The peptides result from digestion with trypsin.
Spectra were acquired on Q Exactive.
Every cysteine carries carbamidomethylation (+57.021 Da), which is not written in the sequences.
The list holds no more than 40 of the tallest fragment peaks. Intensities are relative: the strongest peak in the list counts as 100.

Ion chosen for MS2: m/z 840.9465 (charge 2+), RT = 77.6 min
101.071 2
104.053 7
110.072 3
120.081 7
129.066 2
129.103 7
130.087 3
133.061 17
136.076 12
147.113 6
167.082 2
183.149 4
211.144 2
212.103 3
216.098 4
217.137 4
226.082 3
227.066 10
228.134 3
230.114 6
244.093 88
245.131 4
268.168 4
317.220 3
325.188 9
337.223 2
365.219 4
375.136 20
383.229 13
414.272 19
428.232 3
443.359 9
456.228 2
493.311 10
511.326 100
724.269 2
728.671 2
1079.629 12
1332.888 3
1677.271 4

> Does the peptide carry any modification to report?
Modifications to report: none.

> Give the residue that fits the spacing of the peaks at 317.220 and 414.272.
The spacing comes out at 97.052. That corresponds to proline (P), residue mass 97.053.

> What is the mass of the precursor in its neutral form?
A neutral mass of 1679.878 Da follows from (m/z − 1.00728) × 2.

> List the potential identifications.
DQMLNPLNMLPPGLK (very high)

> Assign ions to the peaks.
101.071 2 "imm(Q)"
104.053 7 "imm(M)"
110.072 3 "none"
120.081 7 "none"
129.066 2 "none"
129.103 7 "y1-H2O"
130.087 3 "y1-NH3"
133.061 17 "none"
136.076 12 "none"
147.113 6 "y1"
167.082 2 "none"
183.149 4 "internal PL-CO"
211.144 2 "internal PL"
212.103 3 "internal NP"
216.098 4 "a2"
217.137 4 "internal ML-CO"
226.082 3 "b2-H2O"
227.066 10 "b2-NH3"
228.134 3 "internal LN"
230.114 6 "none"
244.093 88 "b2"
245.131 4 "internal ML"
268.168 4 "internal PGL"
317.220 3 "y3"
325.188 9 "internal LNP"
337.223 2 "none"
365.219 4 "internal LPPG"
375.136 20 "b3"
383.229 13 "none"
414.272 19 "y4"
428.232 3 "none"
443.359 9 "none"
456.228 2 "internal MLNP"
493.311 10 "none"
511.326 100 "y5"
724.269 2 "none"
728.671 2 "none"
1079.629 12 "y10"
1332.888 3 "none"
1677.271 4 "none"

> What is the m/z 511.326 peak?
m/z 511.326 is labelled y5, which refers to the last 5 residues (PPGLK), charge 1+.

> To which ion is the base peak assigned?
At m/z 511.326 the ion is y5, which denotes the last 5 residues (PPGLK), charge 1+.

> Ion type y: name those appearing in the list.
y1, y3, y4, y5 and y10.

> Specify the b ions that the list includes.
b2 and b3.